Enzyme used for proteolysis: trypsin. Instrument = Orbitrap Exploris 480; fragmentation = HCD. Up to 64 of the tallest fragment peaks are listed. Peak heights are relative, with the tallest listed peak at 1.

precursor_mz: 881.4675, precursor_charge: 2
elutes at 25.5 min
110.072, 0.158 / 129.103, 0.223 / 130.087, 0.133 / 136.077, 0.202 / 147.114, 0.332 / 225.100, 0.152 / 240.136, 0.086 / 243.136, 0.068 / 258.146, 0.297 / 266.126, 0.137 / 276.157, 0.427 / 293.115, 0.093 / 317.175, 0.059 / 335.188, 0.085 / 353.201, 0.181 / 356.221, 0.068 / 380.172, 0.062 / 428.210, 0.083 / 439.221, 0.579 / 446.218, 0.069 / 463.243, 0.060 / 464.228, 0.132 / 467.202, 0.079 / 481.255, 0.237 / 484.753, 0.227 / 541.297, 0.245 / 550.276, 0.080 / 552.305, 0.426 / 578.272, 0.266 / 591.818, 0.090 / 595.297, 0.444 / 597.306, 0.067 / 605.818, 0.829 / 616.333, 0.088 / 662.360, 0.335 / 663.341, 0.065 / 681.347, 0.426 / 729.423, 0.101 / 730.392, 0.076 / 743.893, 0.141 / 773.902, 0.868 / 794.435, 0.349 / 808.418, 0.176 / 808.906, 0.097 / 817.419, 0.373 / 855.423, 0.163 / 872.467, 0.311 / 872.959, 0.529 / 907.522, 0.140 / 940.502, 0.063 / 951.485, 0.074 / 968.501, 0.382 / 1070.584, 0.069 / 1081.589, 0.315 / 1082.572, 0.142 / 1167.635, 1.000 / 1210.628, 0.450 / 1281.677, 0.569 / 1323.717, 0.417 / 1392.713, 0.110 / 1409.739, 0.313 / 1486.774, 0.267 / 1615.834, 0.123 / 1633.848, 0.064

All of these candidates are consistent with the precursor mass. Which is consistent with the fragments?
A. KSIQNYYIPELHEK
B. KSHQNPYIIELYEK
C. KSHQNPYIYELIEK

B: KSHQNPYIIELYEK.

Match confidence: near certain, 99%
Annotated peaks:
1167.635: y_9
773.902: y_12^2+
605.818: b_10^2+
439.221: y_3
1281.677: y_10
872.959: p-NH3^2+
1210.628: b_10
595.297: b_5
276.157: y_2
552.305: y_4
681.347: y_5
1323.717: b_11
968.501: b_8
817.419: y_13^2+
794.435: y_6
662.360: b_11^2+
147.114: y_1
1081.589: b_9
1409.739: y_11
872.467: p-H2O^2+
258.146: y_2-H2O
1486.774: b_12
578.272: b_5-NH3
541.297: b_9^2+
481.255: b_4
484.753: b_8^2+
129.103: y_1-H2O
136.077: Y immonium
808.418: b_13^2+
855.423: b_7
110.072: H immonium
225.100: int. SH
743.893: b_12^2+
907.522: y_7
266.126: int. HQ
130.087: y_1-NH3
464.228: b_4-NH3
1615.834: b_13
1392.713: y_11-NH3
729.423: int. PYIIEL
808.906: y_13-NH3^2+
293.115: int. YE
616.333: int. PYIIE
335.188: b_3-H2O
428.210: b_7^2+
467.202: int. SHQN
1070.584: y_8
243.136: int. IE
356.221: int. IIE
597.306: b_10-NH3^2+
663.341: y_5-H2O
940.502: a_8
380.172: int. HQN
463.243: b_4-H2O